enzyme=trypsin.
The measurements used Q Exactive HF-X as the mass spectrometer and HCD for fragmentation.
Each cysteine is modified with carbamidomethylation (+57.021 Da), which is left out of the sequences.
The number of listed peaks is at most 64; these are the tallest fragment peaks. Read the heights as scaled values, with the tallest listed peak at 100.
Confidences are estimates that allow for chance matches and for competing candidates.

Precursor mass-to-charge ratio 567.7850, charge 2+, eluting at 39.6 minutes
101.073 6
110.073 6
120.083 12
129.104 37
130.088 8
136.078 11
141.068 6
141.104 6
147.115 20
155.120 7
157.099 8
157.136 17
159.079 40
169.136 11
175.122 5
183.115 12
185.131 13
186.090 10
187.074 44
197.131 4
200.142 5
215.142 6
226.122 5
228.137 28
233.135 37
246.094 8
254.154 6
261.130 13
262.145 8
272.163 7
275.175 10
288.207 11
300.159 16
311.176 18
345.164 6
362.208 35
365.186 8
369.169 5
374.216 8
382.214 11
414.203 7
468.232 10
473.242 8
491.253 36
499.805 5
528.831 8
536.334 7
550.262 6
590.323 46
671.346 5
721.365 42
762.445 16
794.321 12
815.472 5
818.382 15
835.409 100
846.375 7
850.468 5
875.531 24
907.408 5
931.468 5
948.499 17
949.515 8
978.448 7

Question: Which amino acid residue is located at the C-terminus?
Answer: Lysine, symbol K.

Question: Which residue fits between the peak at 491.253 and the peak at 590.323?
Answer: The interval measures 99.070 and matches valine (V), residue mass 99.068.

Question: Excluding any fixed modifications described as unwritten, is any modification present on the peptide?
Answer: No, nothing to report.

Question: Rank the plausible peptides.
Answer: DAINMVESGAK
Reliability: 99%
Lower-ranked matches: n/a

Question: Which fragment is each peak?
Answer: {"147.12": "y1", "275.18": "y3", "362.21": "y4", "491.25": "y5", "590.32": "y6", "721.37": "y7", "835.41": "y8", "948.50": "y9", "187.07": "b2", "300.16": "b3", "414.20": "b4", "129.10": "y1-H2O", "130.09": "y1-NH3", "200.14": "y2-H2O", "473.24": "y5-H2O", "818.38": "y8-NH3", "931.47": "y9-NH3", "159.08": "a2", "272.16": "a3", "157.14": "AI-CO internal", "185.13": "AI internal", "228.14": "IN internal", "246.09": "NM internal", "345.16": "NMV internal"}

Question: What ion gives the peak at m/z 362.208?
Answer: The peak at m/z 362.208 is the ion y4, which here means the last 4 residues (SGAK), charge 1+.

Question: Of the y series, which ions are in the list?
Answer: y1, y3, y4, y5, y6, y7, y8 and y9.